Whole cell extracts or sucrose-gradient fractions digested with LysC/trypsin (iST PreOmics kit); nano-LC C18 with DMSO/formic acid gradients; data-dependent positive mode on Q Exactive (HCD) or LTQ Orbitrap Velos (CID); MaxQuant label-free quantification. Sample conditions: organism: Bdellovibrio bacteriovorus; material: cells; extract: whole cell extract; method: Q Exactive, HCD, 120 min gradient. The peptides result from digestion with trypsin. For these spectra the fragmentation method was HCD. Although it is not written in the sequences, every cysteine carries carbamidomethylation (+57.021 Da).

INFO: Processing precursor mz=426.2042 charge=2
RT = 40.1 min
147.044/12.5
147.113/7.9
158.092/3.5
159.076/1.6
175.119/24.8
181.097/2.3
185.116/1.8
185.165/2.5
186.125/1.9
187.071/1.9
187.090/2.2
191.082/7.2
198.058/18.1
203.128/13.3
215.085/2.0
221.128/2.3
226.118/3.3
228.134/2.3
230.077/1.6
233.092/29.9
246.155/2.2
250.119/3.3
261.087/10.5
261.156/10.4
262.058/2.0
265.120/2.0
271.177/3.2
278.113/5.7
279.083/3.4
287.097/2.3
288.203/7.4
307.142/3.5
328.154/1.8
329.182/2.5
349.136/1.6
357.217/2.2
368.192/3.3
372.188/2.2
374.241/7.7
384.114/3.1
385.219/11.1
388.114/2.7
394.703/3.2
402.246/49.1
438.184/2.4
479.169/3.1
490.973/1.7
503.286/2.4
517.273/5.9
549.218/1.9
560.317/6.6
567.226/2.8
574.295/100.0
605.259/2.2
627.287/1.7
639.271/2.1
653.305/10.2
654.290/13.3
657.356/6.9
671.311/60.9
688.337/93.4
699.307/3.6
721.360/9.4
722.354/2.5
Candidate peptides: {"YNGDNLR": 0.99}
PTMs: none
Molecular formula: C35H54N12O13
Calculated monoisotopic mass: 850.3933 Da
Precursor error: +0.6 ppm
Explained intensity: 62%
From protein: Phospholipase (B9G79_11260, A0A1Z3N9F4)
Organism: Bdellovibrio bacteriovorus
Neutral mass: 850.394 Da
Order taken from the database: none
Fragment matches:
574.30 → y5
688.34 → y6
671.31 → y6-NH3
402.25 → y3
175.12 → y1
385.22 → y3-NH3
261.09 → b2-NH3
288.20 → y2
517.27 → y4
278.11 → b2
307.14 → a3
158.09 → y1-NH3
250.12 → a2
271.18 → y2-NH3
287.10 → internal-NGD
228.13 → internal-NL
230.08 → internal-DN